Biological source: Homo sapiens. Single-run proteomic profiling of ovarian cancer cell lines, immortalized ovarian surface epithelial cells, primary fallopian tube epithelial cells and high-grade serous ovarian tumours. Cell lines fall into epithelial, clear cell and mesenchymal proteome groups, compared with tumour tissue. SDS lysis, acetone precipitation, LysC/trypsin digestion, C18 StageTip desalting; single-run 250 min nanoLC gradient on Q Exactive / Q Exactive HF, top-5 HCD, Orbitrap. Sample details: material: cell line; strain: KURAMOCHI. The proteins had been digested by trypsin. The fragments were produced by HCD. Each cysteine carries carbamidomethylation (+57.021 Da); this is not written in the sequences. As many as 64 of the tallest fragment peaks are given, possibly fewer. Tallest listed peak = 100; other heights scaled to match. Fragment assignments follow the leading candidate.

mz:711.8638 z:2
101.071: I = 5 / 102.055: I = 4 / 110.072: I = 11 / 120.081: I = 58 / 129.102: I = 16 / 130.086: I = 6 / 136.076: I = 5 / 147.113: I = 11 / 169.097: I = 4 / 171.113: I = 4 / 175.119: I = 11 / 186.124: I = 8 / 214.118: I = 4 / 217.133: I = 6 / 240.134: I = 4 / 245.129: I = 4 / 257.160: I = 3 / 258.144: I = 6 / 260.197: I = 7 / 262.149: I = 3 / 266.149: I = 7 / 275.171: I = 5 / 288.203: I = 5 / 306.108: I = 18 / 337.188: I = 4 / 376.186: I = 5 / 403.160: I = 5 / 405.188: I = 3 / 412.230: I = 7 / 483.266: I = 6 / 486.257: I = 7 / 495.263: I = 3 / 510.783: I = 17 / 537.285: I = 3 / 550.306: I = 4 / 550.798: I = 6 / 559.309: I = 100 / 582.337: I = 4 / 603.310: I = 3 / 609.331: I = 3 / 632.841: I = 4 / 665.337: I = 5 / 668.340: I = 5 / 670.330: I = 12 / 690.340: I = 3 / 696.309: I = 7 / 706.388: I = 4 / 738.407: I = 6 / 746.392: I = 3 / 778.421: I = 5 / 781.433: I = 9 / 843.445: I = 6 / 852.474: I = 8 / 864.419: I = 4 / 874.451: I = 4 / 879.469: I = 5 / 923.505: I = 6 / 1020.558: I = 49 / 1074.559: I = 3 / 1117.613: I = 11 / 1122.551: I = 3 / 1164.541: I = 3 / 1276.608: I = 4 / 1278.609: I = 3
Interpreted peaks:
ion	m/z
y11^2	559.309
immonium F	120.081
y10	1020.558
b2	306.108
y10^2	510.783
y1-18	129.102
y1	147.113
immonium H	110.072
y11	1117.613
y7	781.433
y8	852.474
y3	412.230
internal PPA	266.149
y9	923.505
y1-17	130.086
y4	483.266
y2-17	258.144
internal FP-28	217.133
y11-17^2	550.798
b3	403.160
immonium Q	101.071
y2	275.171
b12	1276.608
internal PA	169.097
internal PPAA	337.188
y5	582.337
internal AAA	214.118
internal FP	245.129
internal VA	171.113
internal PAA	240.134
y12^2	632.841
y2-18	257.160
Rank 1: [+43.0058]-DFPPAAAQVAHQK
Match confidence: 99%
Alternatives: none found
Modified residues: carbamylation on the N-terminus
Chemical formula: C63H95N19O19
Precursor error: +5.5 ppm
Share of listed intensity explained: 73%
Species: Homo sapiens